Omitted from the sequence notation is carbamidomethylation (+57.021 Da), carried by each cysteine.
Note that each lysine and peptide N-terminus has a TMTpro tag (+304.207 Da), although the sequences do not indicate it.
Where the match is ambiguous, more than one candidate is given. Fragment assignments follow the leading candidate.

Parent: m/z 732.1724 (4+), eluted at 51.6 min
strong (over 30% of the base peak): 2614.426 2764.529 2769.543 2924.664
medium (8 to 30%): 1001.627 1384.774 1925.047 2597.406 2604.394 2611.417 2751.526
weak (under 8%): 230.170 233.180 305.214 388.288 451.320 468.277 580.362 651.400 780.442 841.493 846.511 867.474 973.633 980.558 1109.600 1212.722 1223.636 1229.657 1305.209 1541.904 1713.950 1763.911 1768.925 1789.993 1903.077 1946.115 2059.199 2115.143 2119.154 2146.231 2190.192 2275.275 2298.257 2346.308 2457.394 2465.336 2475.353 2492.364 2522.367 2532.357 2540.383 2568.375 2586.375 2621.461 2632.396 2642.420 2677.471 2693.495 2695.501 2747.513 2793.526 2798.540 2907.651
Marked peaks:
m/z 451.320: y1 +K
m/z 580.362: y2 +E
m/z 651.400: y3 +A
m/z 780.442: y4 +E
m/z 867.474: y5 +S
m/z 980.558: y6 +L
m/z 1109.600: y7 +E
m/z 1541.904: y8 +K
m/z 1713.950: y10 +GD
m/z 1925.047: y12 +PN
m/z 468.277: b1 +Y
m/z 1001.627: b3 +TK
m/z 1212.722: b5 +PN
m/z 1384.774: b7 +GD
m/z 1946.115: b9 +KE
m/z 2059.199: b10 +L
m/z 2146.231: b11 +S
m/z 2275.275: b12 +E
m/z 2346.308: b13 +A
m/z 2475.353: b14 +E
m/z 1229.657: b14-NH3^2
m/z 973.633: a3
m/z 305.214: intact tag
Ranking:
  YTKPNGDKELSEAEK (prob. 99%)
Modified residues: only the fixed ones; Formula: C105[13C]28H217N23[15N]8O40; Monoisotopic mass: 2924.6601 Da; Mass error: +0.1 ppm; Explained intensity: 20%; Bond coverage: 11 of 14; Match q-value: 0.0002

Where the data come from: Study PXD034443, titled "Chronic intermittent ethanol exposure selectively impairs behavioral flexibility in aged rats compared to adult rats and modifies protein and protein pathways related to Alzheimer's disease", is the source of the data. Organism: Rattus norvegicus. Recorded for this sample: material: hippocampus; time: young adult (8 weeks old at start); tmt mix: ethanol gavage and water gavage rats; fraction: 6. Digestion was done with trypsin. The instrument in this experiment was Q Exactive HF.